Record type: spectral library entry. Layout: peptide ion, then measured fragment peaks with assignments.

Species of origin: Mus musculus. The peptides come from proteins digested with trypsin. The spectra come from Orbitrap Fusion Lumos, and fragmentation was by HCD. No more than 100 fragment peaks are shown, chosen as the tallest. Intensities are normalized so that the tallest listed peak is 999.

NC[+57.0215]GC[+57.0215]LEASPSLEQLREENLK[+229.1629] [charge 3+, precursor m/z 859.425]
132.077 151
133.043 62 imm C(cam)
178.201 56
184.071 52
185.092 20 SP internal
218.059 78 C[+57.0215]G internal
224.066 51
230.059 21
230.170 115 cleaved tag
235.086 23
241.093 24
243.134 38 LE internal
246.127 38 C[+57.0215]L-28 internal
247.086 41 a2
258.054 63 b2-17
269.070 24
273.065 24
274.122 28 C[+57.0215]L internal
275.081 276 b2
287.081 40
297.065 36
315.076 61 b3-17
331.144 34 GC[+57.0215]L internal
332.102 126 b3
349.129 80
367.071 26
376.276 124 y1
378.090 86 C[+57.0215]GC[+57.0215] internal
384.097 31
400.165 24
401.124 68
403.164 29 C[+57.0215]LE internal
427.219 23 PSLE internal
430.085 27
458.080 29
464.138 41 a4
475.106 36 b4-17
489.360 60 y2
492.133 75 b4
509.298 22 y6^2
539.192 18
555.277 22 PSLEQ internal
565.840 28 y7^2
603.403 84 y3
621.359 17 y8-17^2
629.869 95 y8^2
694.390 59 y9^2
732.445 56 y4
750.933 42 y10^2
794.449 62 y11^2
833.969 36 y12-18^2
834.462 73 y12-17^2
842.473 25
842.975 999 y12^2
861.487 78 y5
871.485 40
877.485 50 y13-18^2
886.491 708 y13^2
907.005 18
913.004 68 y14-18^2
921.508 17
922.009 947 y14^2
977.525 170 y15-18^2
986.530 756 y15^2
991.522 64
1000.562 57 y6-17
1017.588 35 y6
1025.061 41
1034.067 31 y16-18^2
1043.072 430 y16^2
1048.064 43
1082.549 19
1113.645 45 y7-17
1114.081 21 y17-18^2
1123.088 152 y17^2
1130.672 22 y7
1142.592 41 y18-18^2
1151.598 355 y18^2
1241.704 41 y8-17
1258.730 36 y8
1370.747 40 y9-17
1387.773 38 y9
1526.816 19
1527.813 78
1530.822 56
1587.885 26 y11
1596.797 21
1613.846 30
1614.840 70
1617.852 35
1667.904 30 y12-17
1684.936 106 y12
1685.887 71
1688.891 37
1771.971 30 y13
1796.907 24
1814.924 59
1817.931 39
1928.007 40
1931.016 31
Confidence: 99%